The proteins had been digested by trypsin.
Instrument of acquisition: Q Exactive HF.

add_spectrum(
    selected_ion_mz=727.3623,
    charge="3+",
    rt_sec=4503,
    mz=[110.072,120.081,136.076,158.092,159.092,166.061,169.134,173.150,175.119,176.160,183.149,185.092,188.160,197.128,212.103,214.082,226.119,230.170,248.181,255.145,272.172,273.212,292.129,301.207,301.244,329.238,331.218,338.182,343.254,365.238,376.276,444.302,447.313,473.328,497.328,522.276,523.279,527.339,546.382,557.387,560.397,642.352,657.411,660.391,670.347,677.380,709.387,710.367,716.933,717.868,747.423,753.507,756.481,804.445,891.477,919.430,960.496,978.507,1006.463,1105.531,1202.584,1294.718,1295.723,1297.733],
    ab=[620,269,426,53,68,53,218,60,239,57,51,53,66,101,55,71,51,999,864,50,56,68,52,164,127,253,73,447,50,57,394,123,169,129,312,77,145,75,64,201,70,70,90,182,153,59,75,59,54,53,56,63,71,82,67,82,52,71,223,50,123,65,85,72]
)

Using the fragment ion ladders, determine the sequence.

A neutral mass of 2179.065 Da follows from the precursor at m/z 727.3623 with charge 3+.

y ladder, starting at 19.018 for water plus a proton, read from the C-terminus:
y1 175.119: +156.101 = R
y2 338.182: +163.063 = Y
y? 919.430: +581.248 = a stretch of undetermined residues
y? 1006.463: +87.033 = S
y? 1105.531: +99.068 = V
y? 1202.584: +97.053 = P
Mass difference, last y ion to MH+: 977.49 = a stretch of undetermined residues

Starting from a proton (1.007), the b series reads from the N-terminus:
b1 301.207: +300.200 = A with the terminal +229.16
b3 497.328: +196.121 = a gap that fits P + V (order open)
b4 660.391: +163.063 = Y
b5 747.423: +87.032 = S
b6 804.445: +57.022 = G
b7 891.477: +87.032 = S
b8 978.507: +87.030 = S

Partial sequence: [TMT6plex]-A<196.121>YSGSSPVS<581.248>YR.

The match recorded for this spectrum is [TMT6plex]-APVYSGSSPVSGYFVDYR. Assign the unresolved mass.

The gap of 196.121 is PV, calculated 196.121.
The gap of 581.248 is GYFVD, calculated 581.249.
Total: 2179.079 Da calculated, 2179.065 Da from the precursor.

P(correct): 0.99
Fragment annotation: imm(F) = 120.081; imm(Y) = 136.076; y1-NH3 = 158.092; y1 = 175.119; cleaved tag = 230.170; a1 = 273.212; b1 = 301.207; y2 = 338.182; b3 = 497.328; b4 = 660.391; b5 = 747.423; b6 = 804.445; b7 = 891.477; y7 = 919.430; b8-H2O = 960.496; b8 = 978.507; y8 = 1006.463; y9 = 1105.531; y10 = 1202.584